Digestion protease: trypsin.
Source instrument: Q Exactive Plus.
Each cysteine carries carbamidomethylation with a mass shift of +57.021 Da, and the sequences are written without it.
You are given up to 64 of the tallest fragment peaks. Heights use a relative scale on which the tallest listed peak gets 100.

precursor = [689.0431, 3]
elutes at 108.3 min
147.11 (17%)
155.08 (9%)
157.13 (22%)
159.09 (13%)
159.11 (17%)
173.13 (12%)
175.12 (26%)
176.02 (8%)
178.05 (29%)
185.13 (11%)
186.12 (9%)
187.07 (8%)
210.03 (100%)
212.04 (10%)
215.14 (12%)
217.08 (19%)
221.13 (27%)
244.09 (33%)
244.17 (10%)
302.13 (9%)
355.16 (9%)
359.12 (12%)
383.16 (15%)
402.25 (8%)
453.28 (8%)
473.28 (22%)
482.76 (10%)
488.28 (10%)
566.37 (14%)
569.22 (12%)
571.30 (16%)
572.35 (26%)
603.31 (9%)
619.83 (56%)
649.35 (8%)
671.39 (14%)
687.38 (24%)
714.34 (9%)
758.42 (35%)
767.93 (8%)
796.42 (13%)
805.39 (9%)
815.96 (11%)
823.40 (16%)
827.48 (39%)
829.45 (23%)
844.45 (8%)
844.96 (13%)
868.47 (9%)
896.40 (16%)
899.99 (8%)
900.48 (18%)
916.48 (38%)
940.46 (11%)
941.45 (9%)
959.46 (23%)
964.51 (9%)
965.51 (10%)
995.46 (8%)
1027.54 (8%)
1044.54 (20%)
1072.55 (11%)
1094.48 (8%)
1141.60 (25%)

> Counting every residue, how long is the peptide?
20 residues long.

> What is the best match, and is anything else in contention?
- GKGPIIFNPPQSAADVAQVR, 99%

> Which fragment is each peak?
ion	m/z
y1	175.12
b2	186.12
y3	402.25
b5	453.28
y4	473.28
b6	566.37
y11²⁺	571.30
y5	572.35
y12²⁺	619.83
y6	687.38
y7	758.42
b8	827.48
y8	829.45
y9	916.48
y10	1044.54
y11	1141.60

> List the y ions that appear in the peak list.
y1, y3, y4, y5, y6, y7, y8, y9, y10, y11 and y12.